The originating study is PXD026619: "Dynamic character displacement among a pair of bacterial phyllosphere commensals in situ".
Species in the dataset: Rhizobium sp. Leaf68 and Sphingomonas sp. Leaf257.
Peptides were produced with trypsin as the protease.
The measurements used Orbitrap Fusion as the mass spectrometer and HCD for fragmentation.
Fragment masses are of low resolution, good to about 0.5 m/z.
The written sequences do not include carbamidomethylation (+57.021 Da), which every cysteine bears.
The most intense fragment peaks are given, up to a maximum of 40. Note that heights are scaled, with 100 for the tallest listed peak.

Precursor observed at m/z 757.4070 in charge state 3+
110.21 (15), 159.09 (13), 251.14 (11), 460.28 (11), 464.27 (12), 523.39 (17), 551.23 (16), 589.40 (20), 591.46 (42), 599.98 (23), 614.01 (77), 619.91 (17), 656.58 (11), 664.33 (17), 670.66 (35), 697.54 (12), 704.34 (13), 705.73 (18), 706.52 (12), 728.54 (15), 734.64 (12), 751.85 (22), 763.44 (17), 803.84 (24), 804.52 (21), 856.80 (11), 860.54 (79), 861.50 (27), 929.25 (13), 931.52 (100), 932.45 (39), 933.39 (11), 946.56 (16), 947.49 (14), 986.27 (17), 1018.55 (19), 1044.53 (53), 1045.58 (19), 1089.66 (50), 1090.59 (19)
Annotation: {"y3": 460.28, "y4": 589.40, "y5": 704.34, "y8": 931.52, "y9": 1044.53, "y10 2+": 591.46, "y15 2+": 803.84, "y17 2+": 929.25, "y17 3+": 619.91, "y18 2+": 986.27, "b5": 551.23, "b6": 664.33, "b7": 763.44, "b10": 1018.55, "b11": 1089.66, "b12 2+": 614.01, "b13 2+": 670.66, "b15 2+": 734.64, "b19-H2O 2+": 946.56, "y7 or y16 2+": 860.54, "H immonium": 110.21, "W immonium": 159.09, "y8 iso1": 932.45, "y9 iso1": 1045.58, "b11 iso1": 1090.59}
Hits:
1. GEINHLVLAAAHLAGVDEVWR (very strong)
Modified residues: none
Formula: C102H160N30O29
Matched intensity: 76%
Bond coverage: 13 of 20
Protein: Histidinol dehydrogenase (hisD, A0ABU5LTL7)
Protein positions: 165-185
Precursor neutral mass: 2269.199 Da
Residues whose order the peaks leave open: G1-I3, L8-A10, A14-G15, V19-R21